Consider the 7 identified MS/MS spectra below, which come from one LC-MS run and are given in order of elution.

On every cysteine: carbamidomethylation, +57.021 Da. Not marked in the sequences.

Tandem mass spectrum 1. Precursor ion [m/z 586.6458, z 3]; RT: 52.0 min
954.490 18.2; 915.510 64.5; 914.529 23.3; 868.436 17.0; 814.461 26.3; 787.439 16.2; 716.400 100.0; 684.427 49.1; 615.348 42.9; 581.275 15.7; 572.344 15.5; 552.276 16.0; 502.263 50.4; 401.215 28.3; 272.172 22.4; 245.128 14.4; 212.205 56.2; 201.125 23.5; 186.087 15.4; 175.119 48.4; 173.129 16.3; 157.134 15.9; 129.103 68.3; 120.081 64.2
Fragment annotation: 120.081 -> F immonium, 173.129 -> int(VT-28), 175.119 -> y1, 186.087 -> b2, 201.125 -> int(VT), 245.128 -> int(PF), 401.215 -> y3, 502.263 -> y4, 615.348 -> y5, 716.400 -> y6, 787.439 -> y7
Likeliest peptide: ANGPFVTVNAATITPER [fairly high]
PTMs: none
Matched intensity: 51%
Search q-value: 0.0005

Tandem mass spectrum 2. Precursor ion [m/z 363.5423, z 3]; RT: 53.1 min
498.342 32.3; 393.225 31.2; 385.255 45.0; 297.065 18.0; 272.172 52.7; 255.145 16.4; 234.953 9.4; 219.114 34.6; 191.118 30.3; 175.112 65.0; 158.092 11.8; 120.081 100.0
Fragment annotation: 120.081 -> F immonium, 158.092 -> y1-17, 191.118 -> a2, 219.114 -> b2, 255.145 -> y2-17, 272.172 -> y2, 385.255 -> y3, 498.342 -> y4
Likeliest peptide: AFASDVLLPR [fairly high]
PTMs: none
Matched intensity: 72%
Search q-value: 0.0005

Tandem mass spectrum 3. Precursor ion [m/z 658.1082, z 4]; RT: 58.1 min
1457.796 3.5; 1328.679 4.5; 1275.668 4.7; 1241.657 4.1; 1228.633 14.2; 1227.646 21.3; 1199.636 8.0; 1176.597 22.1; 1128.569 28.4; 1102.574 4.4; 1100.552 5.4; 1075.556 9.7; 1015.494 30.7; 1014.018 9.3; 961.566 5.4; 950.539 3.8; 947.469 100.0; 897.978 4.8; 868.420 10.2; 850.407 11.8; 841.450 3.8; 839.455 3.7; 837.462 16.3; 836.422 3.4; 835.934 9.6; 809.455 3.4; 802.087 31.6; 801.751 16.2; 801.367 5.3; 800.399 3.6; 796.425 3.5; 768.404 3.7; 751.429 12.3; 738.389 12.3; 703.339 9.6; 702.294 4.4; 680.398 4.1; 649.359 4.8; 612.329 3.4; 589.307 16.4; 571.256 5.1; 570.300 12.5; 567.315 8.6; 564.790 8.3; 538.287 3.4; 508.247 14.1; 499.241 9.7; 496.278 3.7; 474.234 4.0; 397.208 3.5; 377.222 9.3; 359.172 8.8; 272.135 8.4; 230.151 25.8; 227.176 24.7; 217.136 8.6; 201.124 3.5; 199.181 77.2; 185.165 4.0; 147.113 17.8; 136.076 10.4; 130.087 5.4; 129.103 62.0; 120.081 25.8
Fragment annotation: 120.081 -> F immonium, 129.103 -> y1-18, 130.087 -> y1-17, 147.113 -> y1, 199.181 -> a2, 201.124 -> int(VT), 227.176 -> b2, 230.151 -> int(TK), 359.172 -> int(PFN), 377.222 -> y3, 474.234 -> y8^2, 496.278 -> b5-18, 538.287 -> y9^2, 571.256 -> int(PFNPD), 589.307 -> y5, 612.329 -> b11-18^2, 702.294 -> int(PFNPDM), 703.339 -> y6, 768.404 -> y13^2, 801.751 -> y21^3, 802.087 -> y21^3 isotope, 839.455 -> y22^3, 850.407 -> y7, 947.469 -> y8, 1075.556 -> y9, 1176.597 -> y10, 1241.657 -> b11, 1275.668 -> y11
Likeliest peptide: LLTGERPEPTFLVTKPFNPDMVK [high]
PTMs: none
Matched intensity: 61%
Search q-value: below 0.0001

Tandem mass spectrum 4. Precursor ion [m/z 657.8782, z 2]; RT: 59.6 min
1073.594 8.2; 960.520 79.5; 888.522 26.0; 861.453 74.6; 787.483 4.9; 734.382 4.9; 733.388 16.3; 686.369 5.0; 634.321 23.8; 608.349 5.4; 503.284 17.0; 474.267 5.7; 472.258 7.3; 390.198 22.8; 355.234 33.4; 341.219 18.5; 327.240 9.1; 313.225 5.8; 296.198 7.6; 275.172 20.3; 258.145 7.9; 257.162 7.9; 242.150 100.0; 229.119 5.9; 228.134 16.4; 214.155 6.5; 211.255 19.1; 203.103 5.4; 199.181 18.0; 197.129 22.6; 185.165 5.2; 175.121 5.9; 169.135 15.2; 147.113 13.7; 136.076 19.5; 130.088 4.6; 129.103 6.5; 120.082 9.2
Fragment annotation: 129.103 -> y1-18, 130.088 -> y1-17, 147.113 -> y1, 214.155 -> a3, 228.134 -> int(VGA), 229.119 -> int(LD), 242.150 -> b3, 257.162 -> y2-18, 258.145 -> y2-17, 275.172 -> y2, 327.240 -> a4, 341.219 -> int(IVGA), 355.234 -> b4, 390.198 -> y3, 503.284 -> y4, 634.321 -> y5, 733.388 -> y6, 861.453 -> y8, 960.520 -> y9, 1073.594 -> y10
Likeliest peptide: GALIVGAVMLDQK [high]
PTMs: none
Matched intensity: 72%
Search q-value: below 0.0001

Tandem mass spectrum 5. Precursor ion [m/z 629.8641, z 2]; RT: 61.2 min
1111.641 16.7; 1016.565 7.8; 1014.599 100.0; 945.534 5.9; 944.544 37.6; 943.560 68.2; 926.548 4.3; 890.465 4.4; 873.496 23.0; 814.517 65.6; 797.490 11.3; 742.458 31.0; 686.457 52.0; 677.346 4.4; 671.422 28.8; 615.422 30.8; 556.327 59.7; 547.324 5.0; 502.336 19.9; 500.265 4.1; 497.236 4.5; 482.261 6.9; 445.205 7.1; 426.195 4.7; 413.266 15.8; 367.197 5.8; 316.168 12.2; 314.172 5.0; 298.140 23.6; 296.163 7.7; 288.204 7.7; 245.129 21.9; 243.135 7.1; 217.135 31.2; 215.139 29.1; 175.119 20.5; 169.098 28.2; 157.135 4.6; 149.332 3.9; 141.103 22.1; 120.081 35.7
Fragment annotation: 120.081 -> F immonium, 141.103 -> int(PA-28), 169.098 -> int(PA), 175.119 -> y1, 215.139 -> int(LT), 217.135 -> a2, 245.129 -> b2, 288.204 -> y2, 298.140 -> int(PAE), 316.168 -> b3, 445.205 -> b4, 497.236 -> int(PAEQA), 502.336 -> y4, 547.324 -> y10-18^2, 556.327 -> y10^2, 615.422 -> y5, 686.457 -> y6, 797.490 -> y7-17, 814.517 -> y7, 943.560 -> y8, 1014.599 -> y9, 1111.641 -> y10
Likeliest peptide: FPAEQALTILR [high]
PTMs: none
Matched intensity: 76%
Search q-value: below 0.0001
Probable co-eluting peptide: EIAAMAGAILAAR, 2+, precursor 629.35. Ions: 243.135 -> b2, 314.172 -> b3, 671.422 -> y7, 742.458 -> y8, 873.496 -> y9, 944.544 -> y10

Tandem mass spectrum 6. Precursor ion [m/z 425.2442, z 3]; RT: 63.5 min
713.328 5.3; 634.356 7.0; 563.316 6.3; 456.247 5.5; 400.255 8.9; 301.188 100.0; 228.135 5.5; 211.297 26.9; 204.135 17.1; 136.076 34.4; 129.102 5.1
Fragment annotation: 129.102 -> y1-18, 136.076 -> Y immonium, 204.135 -> y2, 228.135 -> b3, 301.188 -> y3, 400.255 -> y4, 456.247 -> b5, 563.316 -> y5, 634.356 -> y6
Likeliest peptide: AGVLDIAAYVPGK [high]
PTMs: none
Matched intensity: 86%
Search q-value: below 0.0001

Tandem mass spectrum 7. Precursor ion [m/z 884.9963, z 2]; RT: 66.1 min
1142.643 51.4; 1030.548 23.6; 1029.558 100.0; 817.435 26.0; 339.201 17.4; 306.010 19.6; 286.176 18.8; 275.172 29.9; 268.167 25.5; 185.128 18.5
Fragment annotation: 185.128 -> b2, 268.167 -> b3-18, 275.172 -> y3, 286.176 -> b3, 339.201 -> b4-18, 1029.558 -> y11, 1142.643 -> y12
Likeliest peptide: ALTAAAQIGGDVDVLVAGK [fairly high]
PTMs: none
Matched intensity: 79%
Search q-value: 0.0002

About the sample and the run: Origin (species): Brucella abortus. Sample details: strain: 104-M; material: cells. Cleaved with trypsin. Mass spectrometer: Q Exactive.